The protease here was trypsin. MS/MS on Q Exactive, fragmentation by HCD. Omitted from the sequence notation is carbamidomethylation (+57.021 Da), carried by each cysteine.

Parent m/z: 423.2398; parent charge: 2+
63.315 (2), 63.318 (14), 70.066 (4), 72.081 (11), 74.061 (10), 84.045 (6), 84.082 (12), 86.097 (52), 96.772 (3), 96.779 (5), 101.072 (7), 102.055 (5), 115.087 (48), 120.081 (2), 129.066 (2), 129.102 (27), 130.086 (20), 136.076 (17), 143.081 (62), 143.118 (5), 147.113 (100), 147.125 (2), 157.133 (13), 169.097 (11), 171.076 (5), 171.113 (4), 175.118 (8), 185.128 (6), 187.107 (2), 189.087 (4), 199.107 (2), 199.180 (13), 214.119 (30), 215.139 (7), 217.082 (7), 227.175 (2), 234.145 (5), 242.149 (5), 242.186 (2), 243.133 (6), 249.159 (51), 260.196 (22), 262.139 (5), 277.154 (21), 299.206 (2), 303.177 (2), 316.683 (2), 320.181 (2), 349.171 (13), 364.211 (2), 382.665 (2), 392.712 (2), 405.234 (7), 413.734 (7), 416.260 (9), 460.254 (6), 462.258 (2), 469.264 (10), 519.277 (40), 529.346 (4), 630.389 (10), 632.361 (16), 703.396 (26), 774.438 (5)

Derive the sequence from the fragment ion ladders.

Precursor m/z 423.2398 at 2+ works out to 844.465 Da neutral mass.

y ladder from the C-terminus, baseline water + proton = 19.018:
y1 147.113: +128.095 = K
y2 262.139: +115.026 = D
y3 349.171: +87.032 = S
y4 462.258: +113.087 = L/I
y5 519.277: +57.019 = G
y6 632.361: +113.084 = L/I
y7 703.396: +71.035 = A
y8 774.438: +71.042 = A
Whole peptide (MH+) minus the last y ion: 71.03 = A

b ladder (N-terminus first), start = proton (1.007):
b2 143.081: +142.074 = tentatively A + A
b3 214.119: +71.038 = A

AAALGLSDK matches; calculated mass 844.465 Da. These steps cannot tell L from I.

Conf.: very high
Identified fragments: K-NH3 immonium 84.082; L/I immonium 86.097; a2 115.087; y1-H2O 129.102; y1-NH3 130.086; b2 143.081; internal-LG-CO 143.118; y1 147.113; internal-AL-CO 157.133; internal-LG 171.113; internal-AL 185.128; b3 214.119; internal-ALG 242.149; y2 262.139; y6++ 316.683; y3 349.171; y4 462.258; y5 519.277; y6 632.361; y7 703.396; y8 774.438